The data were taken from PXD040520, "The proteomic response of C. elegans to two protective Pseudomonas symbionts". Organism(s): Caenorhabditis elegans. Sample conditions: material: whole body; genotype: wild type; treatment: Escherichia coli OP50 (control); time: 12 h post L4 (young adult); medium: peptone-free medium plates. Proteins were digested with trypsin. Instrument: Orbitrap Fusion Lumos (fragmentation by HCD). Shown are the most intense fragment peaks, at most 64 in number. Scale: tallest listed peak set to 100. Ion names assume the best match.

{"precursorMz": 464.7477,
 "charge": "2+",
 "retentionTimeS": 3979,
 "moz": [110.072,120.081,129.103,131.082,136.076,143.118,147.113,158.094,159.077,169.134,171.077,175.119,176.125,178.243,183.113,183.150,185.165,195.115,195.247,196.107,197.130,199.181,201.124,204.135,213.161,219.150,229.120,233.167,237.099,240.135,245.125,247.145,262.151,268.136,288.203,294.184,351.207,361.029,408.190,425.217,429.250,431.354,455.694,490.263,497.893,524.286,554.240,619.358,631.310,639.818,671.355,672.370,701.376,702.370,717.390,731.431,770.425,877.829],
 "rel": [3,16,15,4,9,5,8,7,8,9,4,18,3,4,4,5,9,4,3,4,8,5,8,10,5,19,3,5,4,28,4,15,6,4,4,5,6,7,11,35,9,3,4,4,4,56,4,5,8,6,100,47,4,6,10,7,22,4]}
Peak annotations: y1 (175.119), y2 (262.151), y3 (425.217), y4 (524.286), y5 (671.355), y6 (770.425), b2 (159.077), y1-NH3 (158.094), y2-NH3 (245.125), y3-NH3 (408.190), b3-H2O (240.135), a2 (131.082), internal TV-H2O (183.113), internal TV (201.124), internal VF-CO (219.150), internal VF (247.145), imm(F) (120.081), imm(Y) (136.076), y1 13C (176.125)
Suggested sequence: GTVFVYSR 99%
PTMs: none
Elemental formula: C43H65N11O12
Monoisotopic mass: 927.4814 Da
Share of listed intensity explained: 58%
Bond coverage: 6 of 7
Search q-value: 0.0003
Protein: Transcription elongation factor SPT5 (spt-5, Q21338)
Residues: 629-636
Organism: Caenorhabditis elegans
Order taken from the database: G1-T2